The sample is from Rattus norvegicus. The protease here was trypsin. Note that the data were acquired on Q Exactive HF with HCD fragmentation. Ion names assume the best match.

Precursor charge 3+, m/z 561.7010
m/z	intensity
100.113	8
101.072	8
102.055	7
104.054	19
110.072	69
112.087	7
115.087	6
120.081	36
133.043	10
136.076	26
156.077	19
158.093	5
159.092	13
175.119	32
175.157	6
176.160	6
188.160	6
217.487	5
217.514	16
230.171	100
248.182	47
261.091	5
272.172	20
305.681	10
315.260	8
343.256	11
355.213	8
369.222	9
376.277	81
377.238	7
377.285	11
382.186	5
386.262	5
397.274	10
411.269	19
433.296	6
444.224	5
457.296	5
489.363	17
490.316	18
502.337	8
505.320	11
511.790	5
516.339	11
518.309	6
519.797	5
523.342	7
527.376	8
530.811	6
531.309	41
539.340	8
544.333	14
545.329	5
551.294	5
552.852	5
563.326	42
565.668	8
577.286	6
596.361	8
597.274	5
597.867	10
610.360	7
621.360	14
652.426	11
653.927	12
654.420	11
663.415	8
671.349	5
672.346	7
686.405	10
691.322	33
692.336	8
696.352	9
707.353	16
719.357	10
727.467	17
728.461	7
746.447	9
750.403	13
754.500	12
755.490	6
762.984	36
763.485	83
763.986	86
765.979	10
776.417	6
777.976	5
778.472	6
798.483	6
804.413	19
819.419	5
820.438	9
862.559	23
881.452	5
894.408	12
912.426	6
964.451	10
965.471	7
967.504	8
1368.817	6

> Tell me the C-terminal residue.
Lysine (K)

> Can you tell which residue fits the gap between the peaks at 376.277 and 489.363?
The spacing of 113.086 matches leucine or isoleucine (L/I), whose residue mass is 113.084.

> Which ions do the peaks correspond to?
376.28 y1 +K[TMT6plex], 489.36 y2 +L, 652.43 y3 +Y, 862.56 y5 +PL, 653.93 y7(2+) +SK[TMT6plex], 377.24 b1 +[TMT6plex]-F, 411.27 b3(2+) +SK[TMT6plex], 516.34 b5(2+) +PL, 597.87 b6(2+) +Y, 654.42 b7(2+) +L, 120.08 Imm-F, 136.08 Imm-Y, 230.17 whole tag

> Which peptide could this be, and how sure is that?
[TMT6plex]-FSK[TMT6plex]PLYLK[TMT6plex] - 98%

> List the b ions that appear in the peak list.
b1, b3, b5, b6 and b7.

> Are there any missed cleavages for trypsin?
The peptide contains none.

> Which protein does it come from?
LYR motif-containing protein 1 (Lyrm1, B2RYU8), residues 109 to 116; the same sequence is also encoded elsewhere (other genes: 1).

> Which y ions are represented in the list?
y1, y2, y3, y5 and y7.